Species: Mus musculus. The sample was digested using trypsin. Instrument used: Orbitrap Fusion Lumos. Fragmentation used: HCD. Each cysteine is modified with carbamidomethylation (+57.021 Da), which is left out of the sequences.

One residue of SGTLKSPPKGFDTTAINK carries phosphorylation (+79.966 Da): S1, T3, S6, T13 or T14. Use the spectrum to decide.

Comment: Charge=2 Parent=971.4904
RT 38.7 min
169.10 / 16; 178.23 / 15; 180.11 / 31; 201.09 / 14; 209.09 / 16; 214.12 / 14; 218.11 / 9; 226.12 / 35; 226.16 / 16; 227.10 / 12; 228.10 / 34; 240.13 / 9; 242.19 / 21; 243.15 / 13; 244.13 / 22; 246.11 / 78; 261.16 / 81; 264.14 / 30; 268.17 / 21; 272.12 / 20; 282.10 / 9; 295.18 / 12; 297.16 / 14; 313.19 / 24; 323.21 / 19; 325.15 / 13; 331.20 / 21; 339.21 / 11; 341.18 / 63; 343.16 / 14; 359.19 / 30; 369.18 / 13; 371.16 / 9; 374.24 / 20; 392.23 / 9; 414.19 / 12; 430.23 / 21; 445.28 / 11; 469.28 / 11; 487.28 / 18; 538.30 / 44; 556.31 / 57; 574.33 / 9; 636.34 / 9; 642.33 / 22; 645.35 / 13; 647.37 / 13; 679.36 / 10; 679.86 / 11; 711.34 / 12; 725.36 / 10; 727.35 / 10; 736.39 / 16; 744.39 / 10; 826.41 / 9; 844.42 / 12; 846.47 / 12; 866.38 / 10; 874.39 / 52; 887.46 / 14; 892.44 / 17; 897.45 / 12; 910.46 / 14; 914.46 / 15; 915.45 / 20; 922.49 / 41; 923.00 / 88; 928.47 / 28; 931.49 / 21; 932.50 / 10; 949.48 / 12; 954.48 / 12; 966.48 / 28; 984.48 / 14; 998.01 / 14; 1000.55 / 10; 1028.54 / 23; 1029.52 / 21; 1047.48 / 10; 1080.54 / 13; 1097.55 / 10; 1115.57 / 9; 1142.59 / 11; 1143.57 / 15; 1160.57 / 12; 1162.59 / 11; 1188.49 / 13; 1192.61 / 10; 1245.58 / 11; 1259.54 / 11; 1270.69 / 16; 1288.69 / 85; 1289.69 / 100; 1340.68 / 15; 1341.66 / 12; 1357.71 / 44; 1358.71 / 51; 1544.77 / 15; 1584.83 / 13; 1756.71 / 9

The fragment evidence, b(3) at 246.11, b(4) at 359.19 and b(5) at 487.28, agrees with S6 but not with T3. With the modification on S6 there is a fit to b(3) at 246.11, b(4) at 359.19 and b(5) at 487.28; with it on S1 there is not. The site that agrees with y(6) at 647.37, y(9) at 966.48 and y(12) at 1288.69 is S6 and not T13. Localized to S6: SGTLKS[+79.9663]PPKGFDTTAINK.

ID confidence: near certain
Ions assigned:
- y(12) 13C, 1289.69
- y(12), 1288.69
- y(2), 261.16
- b(3), 246.11
- b(4)-18, 341.18
- b(6)-98, 556.31
- y(13)-98 13C, 1358.71
- y(13)-98, 1357.71
- b(3)-18, 228.10
- b(4), 359.19
- y(9), 966.48
- internal PPKGFD, 642.33
- y(2)-17, 244.13
- a(4), 331.20
- y(3), 374.24
- internal PPK, 323.21
- b(5), 487.28
- y(8)-17, 892.44
- y(12)-18, 1270.69
- y(6), 647.37
- y(2)-18, 243.15
- y(13)-98^2 13C, 679.86
- b(5)-18, 469.28
- y(4), 445.28
- y(13)-98^2, 679.36
- y(7)-18, 744.39
- a(3), 218.11
- y(12)-17^2, 636.34